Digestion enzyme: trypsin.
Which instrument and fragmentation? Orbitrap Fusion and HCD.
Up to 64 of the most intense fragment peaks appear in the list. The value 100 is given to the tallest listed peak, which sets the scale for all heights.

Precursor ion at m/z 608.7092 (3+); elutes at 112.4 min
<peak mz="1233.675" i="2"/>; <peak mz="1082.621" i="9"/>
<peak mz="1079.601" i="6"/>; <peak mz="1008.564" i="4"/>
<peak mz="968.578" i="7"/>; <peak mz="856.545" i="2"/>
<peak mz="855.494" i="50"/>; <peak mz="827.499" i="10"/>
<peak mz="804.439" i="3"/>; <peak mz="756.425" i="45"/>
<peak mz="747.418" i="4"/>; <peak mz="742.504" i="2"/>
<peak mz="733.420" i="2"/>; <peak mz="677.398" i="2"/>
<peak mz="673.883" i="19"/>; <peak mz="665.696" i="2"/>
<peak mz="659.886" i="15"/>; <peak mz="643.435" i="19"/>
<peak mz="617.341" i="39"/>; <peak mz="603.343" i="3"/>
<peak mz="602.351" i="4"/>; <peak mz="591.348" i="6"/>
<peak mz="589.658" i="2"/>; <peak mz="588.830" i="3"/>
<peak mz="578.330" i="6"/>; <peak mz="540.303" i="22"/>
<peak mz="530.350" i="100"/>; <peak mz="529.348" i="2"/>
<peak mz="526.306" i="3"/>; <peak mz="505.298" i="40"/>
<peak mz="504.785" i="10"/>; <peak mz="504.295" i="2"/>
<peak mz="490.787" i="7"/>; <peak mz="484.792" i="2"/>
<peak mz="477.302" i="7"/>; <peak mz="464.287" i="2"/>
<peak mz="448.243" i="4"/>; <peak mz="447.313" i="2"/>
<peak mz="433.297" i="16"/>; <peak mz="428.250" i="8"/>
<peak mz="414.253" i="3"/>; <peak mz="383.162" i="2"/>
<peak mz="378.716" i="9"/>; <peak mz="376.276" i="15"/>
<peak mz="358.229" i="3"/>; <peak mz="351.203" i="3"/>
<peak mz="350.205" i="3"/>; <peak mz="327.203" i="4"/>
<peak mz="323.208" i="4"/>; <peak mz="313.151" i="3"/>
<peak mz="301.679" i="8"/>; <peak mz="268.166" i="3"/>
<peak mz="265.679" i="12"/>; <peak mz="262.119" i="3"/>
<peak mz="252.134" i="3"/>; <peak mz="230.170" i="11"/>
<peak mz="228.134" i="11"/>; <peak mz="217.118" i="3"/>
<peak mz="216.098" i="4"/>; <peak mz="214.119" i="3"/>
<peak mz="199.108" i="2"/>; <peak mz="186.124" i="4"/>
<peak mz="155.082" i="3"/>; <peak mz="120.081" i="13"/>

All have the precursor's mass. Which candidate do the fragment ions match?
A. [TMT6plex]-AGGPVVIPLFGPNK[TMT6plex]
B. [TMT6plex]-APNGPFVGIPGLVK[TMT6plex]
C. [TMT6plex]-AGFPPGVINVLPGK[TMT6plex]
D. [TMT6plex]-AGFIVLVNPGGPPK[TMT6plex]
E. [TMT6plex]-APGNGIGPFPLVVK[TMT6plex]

(C)
The number of matched b and y ions is 2 for A, 3 for B, 14 for C, 3 for D and 1 for E.

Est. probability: 99%
Matched peaks: 120.081 = immonium F, 155.082 = PG internal, 186.124 = NV-28 internal, 214.119 = NV internal, 228.134 = IN internal, 230.170 = whole tag, 252.134 = PPG internal, 265.679 = y3^2, 268.166 = LPG internal, 327.203 = VIN internal, 351.203 = PPGV internal, 358.229 = b2, 376.276 = y1, 433.297 = y2, 464.287 = PPGVI internal, 477.302 = a3, 505.298 = b3, 530.350 = y3, 578.330 = PPGVIN internal, 602.351 = b4, 643.435 = y4, 742.504 = y5, 756.425 = b6, 827.499 = a7, 855.494 = b7, 856.545 = y6, 968.578 = b8, 1082.621 = b9